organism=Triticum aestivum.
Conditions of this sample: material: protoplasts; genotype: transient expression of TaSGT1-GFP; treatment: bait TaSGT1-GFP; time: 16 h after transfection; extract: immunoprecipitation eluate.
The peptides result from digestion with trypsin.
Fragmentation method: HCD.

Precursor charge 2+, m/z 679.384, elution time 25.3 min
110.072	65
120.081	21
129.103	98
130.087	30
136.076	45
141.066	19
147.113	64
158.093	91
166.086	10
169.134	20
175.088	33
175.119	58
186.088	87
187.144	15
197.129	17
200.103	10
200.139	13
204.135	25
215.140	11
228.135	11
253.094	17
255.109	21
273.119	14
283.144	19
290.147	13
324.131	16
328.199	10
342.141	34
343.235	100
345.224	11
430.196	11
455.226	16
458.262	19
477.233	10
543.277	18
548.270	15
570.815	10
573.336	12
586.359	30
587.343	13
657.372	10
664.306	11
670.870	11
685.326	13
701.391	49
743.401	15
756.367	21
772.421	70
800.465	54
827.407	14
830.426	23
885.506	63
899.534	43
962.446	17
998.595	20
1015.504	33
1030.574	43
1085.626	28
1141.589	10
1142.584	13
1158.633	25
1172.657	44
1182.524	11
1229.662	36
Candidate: KAQMVVQVEAVR (0.99)
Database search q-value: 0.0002; Observed mass: 1356.753 Da; Order not shown by the fragments: V8-E9, A10-V11
Identified fragments: y(1)-NH3 (158.09), y(1) (175.12), b(2) (200.14), b(3) (328.20), y(3) (345.22), y(10)-H2O++ (570.82), y(5) (573.34), b(6) (657.37), precursor-NH3++ (670.87), y(6) (701.39), y(7) (800.47), y(8) (899.53), y(9) (1030.57), y(10) (1158.63), y(11) (1229.66)
Further peaks fit a co-eluting peptide: NASSLLADKDPVK (2+, m/z 679.37): y(1) (147.11), b(2) (186.09), b(3) (273.12), y(3) (343.24), y(4) (458.26), y(5) (586.36), y(7) (772.42), y(8) (885.51), y(9) (998.60), b(10) (1015.50), y(10) (1085.63), y(11) (1172.66)